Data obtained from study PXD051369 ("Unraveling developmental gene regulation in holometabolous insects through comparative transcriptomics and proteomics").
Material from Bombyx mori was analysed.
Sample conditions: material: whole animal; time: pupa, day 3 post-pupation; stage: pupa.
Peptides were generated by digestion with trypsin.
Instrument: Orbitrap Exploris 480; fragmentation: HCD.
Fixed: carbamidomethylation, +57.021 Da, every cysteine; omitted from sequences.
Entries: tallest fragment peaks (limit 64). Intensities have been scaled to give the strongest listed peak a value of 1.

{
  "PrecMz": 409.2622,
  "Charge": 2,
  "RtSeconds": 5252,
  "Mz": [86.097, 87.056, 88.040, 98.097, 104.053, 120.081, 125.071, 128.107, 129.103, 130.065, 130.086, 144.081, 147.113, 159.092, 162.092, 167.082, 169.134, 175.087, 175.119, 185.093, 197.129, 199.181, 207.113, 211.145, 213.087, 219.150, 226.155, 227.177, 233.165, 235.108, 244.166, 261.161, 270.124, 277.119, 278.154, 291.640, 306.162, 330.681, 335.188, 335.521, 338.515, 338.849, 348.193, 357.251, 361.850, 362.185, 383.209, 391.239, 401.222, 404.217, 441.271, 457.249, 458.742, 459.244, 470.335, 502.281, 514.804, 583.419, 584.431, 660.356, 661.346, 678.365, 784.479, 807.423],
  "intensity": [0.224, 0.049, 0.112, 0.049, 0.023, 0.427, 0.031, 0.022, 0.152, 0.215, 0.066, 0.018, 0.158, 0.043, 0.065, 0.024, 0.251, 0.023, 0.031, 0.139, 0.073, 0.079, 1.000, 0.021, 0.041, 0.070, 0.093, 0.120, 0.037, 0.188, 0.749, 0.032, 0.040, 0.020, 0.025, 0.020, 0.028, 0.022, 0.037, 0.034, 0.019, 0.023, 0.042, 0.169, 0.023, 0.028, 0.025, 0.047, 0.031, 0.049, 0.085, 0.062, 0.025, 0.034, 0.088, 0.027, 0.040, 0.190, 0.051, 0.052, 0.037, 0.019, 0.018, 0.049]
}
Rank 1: SFLILPK [favoured, 70%]; else SFIILPK [outside chance, 30%]
I/L variants: identical fragment masses.
Fragment annotation under the best match: a2 at 207.113, y2 at 244.166, imm(F) at 120.081, imm(L/I) at 86.097, y5 at 583.419, b2 at 235.108, y3 at 357.251, y1 at 147.113, y1-H2O at 129.103, internal LI at 227.177, y2-H2O at 226.155, y4 at 470.335, internal LI-CO at 199.181, y1-NH3 at 130.086, b3 at 348.193, internal FL-CO at 233.165, internal FL at 261.161, internal LP at 211.145